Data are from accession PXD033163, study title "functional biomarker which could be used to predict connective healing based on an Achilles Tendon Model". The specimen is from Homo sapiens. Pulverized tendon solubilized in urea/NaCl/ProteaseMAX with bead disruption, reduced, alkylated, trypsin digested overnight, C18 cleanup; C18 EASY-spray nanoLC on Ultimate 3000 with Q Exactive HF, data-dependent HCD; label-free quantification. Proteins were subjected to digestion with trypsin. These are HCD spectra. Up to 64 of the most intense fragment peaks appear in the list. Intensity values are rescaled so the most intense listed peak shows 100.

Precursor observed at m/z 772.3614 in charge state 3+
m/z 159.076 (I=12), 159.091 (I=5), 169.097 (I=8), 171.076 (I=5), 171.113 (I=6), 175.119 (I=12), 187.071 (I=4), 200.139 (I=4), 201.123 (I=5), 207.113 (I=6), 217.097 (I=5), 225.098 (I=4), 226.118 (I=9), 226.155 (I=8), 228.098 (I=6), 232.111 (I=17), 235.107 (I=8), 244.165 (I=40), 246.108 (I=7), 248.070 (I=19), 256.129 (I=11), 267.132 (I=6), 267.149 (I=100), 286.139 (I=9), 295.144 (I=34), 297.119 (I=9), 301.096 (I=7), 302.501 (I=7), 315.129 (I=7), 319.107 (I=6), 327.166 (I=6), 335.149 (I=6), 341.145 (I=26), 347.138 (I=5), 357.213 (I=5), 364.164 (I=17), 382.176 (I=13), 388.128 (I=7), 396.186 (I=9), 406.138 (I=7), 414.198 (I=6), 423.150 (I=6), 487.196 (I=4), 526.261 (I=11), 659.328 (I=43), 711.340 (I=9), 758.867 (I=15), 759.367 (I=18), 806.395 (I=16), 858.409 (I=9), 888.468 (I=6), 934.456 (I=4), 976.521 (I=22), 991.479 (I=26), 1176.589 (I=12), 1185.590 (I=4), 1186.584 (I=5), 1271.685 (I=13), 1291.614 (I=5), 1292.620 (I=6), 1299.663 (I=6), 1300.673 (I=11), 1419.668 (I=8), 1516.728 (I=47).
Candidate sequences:
1) FFSASC[+57.0215]VPGADK[+57.0215]GQFPNLC[+57.0215]R: 90%
Formula: C101H151N29O30S2
Calculated monoisotopic mass: 2314.0623 Da
Explained intensity: 65%
Bond coverage: 12 of 19
Protein match: Lactotransferrin (LTF, P02788)
Protein positions: 171-190
Taxon: Homo sapiens
Measured neutral mass: 2314.062 Da
Residues the ladder does not order: A4-V7, G9-A10, P16-L18
Peaks accounted for:
m/z 159.076 (I=12) = int. SA, 159.091 (I=5) = n/a, 169.097 (I=8) = n/a, 171.076 (I=5) = n/a, 171.113 (I=6) = n/a, 175.119 (I=12) = y1, 187.071 (I=4) = int. AD, 200.139 (I=4) = n/a, 201.123 (I=5) = n/a, 207.113 (I=6) = int. FS-28, 217.097 (I=5) = int. FS-18, 225.098 (I=4) = n/a, 226.118 (I=9) = int. PGA, 226.155 (I=8) = n/a, 228.098 (I=6) = int. SAS-18, 232.111 (I=17) = n/a, 235.107 (I=8) = int. FS, 244.165 (I=40) = n/a, 246.108 (I=7) = int. SAS, 248.070 (I=19) = int. SC[+57.0215], 256.129 (I=11) = n/a, 267.132 (I=6) = n/a, 267.149 (I=100) = a2, 286.139 (I=9) = n/a, 295.144 (I=34) = b2, 297.119 (I=9) = n/a, 301.096 (I=7) = int. ASC[+57.0215]-18, 302.501 (I=7) = n/a, 315.129 (I=7) = n/a, 319.107 (I=6) = int. ASC[+57.0215], 327.166 (I=6) = n/a, 335.149 (I=6) = y2, 341.145 (I=26) = int. PGAD, 347.138 (I=5) = int. SC[+57.0215]V, 357.213 (I=5) = n/a, 364.164 (I=17) = b3-18, 382.176 (I=13) = b3, 388.128 (I=7) = n/a, 396.186 (I=9) = n/a, 406.138 (I=7) = int. SASC[+57.0215], 414.198 (I=6) = n/a, 423.150 (I=6) = n/a, 487.196 (I=4) = n/a, 526.261 (I=11) = int. PGADK[+57.0215], 659.328 (I=43) = y5, 711.340 (I=9) = n/a, 758.867 (I=15) = y13^2+, 759.367 (I=18) = y13^2+ isotope, 806.395 (I=16) = y6, 858.409 (I=9) = n/a, 888.468 (I=6) = n/a, 934.456 (I=4) = y7, 976.521 (I=22) = n/a, 991.479 (I=26) = y8, 1176.589 (I=12) = y9, 1185.590 (I=4) = n/a, 1186.584 (I=5) = n/a, 1271.685 (I=13) = n/a, 1291.614 (I=5) = y10, 1292.620 (I=6) = y10 isotope, 1299.663 (I=6) = n/a, 1300.673 (I=11) = n/a, 1419.668 (I=8) = y12, 1516.728 (I=47) = y13.